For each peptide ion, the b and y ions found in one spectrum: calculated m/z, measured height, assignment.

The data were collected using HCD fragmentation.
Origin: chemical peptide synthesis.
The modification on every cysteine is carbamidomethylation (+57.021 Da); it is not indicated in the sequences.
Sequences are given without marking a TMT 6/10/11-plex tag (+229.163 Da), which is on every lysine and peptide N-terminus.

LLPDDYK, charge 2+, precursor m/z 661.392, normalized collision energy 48
343.254;1000 = b1
376.276;220 = y1
456.338;200 = b2
539.339;340 = y2
654.366;100 = y3
668.418;30 = b4
769.393;40 = y4
783.445;50 = b5
866.446;110 = y5
979.530;20 = y6

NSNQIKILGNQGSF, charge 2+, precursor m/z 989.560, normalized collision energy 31
166.086;30 = y1
253.118;30 = y2
344.213;220 = b1
431.245;130 = b2
438.198;60 = y4
545.288;130 = b3
552.241;30 = y5
609.263;70 = y6
628.890;690 = b7++
673.347;280 = b4
685.432;1000 = b8++
713.943;260 = b9++
770.964;600 = b10++
786.431;300 = b5
834.994;870 = b11++
863.504;480 = b12++
907.020;740 = b13++
1143.689;250 = b6
1192.689;280 = y9
1256.773;210 = b7
1305.773;70 = y10
1369.857;160 = b8
1426.878;60 = b9
1540.921;50 = b10
1547.874;30 = y12
1634.906;30 = y13

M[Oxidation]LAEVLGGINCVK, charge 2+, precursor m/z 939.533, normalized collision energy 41
376.276;1000 = y1
377.206;320 = b1
475.344;270 = y2
490.290;110 = b2
561.327;100 = b3
635.375;290 = y3
690.369;220 = b4
749.418;420 = y4
789.438;110 = b5
862.502;90 = y5
902.522;60 = b6
919.523;160 = y6
959.543;70 = b7
976.545;450 = y7
1016.565;30 = b8
1089.629;240 = y8
1188.697;90 = y9
1317.740;50 = y10
1388.777;60 = y11
1501.861;30 = y12

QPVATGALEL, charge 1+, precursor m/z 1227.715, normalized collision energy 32
358.229;1000 = b1
455.282;110 = b2
554.350;410 = b3
603.335;20 = y6
625.387;370 = b4
674.372;20 = y7
726.435;200 = b5
783.456;160 = b6
854.493;300 = b7
870.493;120 = y9
967.577;170 = b8
1096.620;150 = b9